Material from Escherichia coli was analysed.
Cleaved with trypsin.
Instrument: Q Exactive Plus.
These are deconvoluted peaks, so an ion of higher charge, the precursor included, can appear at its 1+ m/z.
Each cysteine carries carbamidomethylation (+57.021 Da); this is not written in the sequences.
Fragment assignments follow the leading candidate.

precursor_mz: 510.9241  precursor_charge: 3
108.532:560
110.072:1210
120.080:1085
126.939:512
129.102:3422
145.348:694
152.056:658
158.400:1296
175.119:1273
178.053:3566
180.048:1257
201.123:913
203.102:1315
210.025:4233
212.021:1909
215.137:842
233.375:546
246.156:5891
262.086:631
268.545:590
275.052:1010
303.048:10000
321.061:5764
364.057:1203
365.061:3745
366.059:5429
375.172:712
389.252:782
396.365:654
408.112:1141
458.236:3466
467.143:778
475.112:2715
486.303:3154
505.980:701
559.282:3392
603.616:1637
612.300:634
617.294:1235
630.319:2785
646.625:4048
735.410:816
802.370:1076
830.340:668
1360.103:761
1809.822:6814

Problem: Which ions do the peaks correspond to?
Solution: 175.12: y1 | 246.16: y2 | 458.24: y4 | 559.28: y5 | 630.32: y6 | 262.09: b2 | 375.17: b3 | 617.29: b5 | 802.37: b7

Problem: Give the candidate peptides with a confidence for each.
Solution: M[+15.9949]NIIEANVATPDAR
Certainty: near certain, 99%
Runners-up: none

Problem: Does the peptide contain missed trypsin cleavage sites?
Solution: No, none.